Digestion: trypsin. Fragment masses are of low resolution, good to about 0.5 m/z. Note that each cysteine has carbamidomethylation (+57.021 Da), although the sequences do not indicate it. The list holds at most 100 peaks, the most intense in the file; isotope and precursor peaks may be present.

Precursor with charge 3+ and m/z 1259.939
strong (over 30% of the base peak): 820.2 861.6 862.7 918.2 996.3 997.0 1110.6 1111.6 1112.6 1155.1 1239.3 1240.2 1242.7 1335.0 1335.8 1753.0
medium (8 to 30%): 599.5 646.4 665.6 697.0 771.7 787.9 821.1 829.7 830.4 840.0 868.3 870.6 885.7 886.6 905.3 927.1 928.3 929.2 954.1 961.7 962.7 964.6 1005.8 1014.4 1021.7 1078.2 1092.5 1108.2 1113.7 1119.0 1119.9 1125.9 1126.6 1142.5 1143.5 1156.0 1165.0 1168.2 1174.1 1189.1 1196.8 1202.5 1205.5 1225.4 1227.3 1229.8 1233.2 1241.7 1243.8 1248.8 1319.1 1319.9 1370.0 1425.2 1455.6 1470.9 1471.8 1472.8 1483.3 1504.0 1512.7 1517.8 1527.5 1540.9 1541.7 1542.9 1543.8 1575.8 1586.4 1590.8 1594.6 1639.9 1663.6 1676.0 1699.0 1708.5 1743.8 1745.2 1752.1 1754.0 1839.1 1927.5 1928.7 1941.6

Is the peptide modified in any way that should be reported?
Yes. The peptide carries the following: cyclisation to pyroglutamate on the N-terminus and oxidation on M2.

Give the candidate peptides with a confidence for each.
1. [Gln->pyro-Glu]-QM[Oxidation]PVHYGSQDLHFVTISSPLATQMPQASGAAYAFK	0.98

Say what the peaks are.
m/z 599.5: y5
m/z 1110.6: y11
m/z 1241.7: y12
m/z 1470.9: y14
m/z 771.7: y15++
m/z 1839.1: y18
m/z 1319.1: y25++
m/z 918.2: y26+++
m/z 1512.7: y29++
m/z 1142.5: b10
m/z 697.0: b12++
m/z 820.2: b14++
m/z 870.6: b15++
m/z 927.1: b16++
m/z 1014.4: b18++
m/z 1335.0: b24++
m/z 1111.6: y11 isotope
m/z 1143.5: b10 isotope

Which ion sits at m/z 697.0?
Ion: b12++. m/z: 697.0. Corresponds to the first 12 residues (QMPVHYGSQDLH), charge 2+.

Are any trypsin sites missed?
There are none.

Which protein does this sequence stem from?
2-oxoisovalerate dehydrogenase subunit alpha (A0A8W8HNG8), residues 177 to 211; the same sequence is also encoded elsewhere (other genes: 2).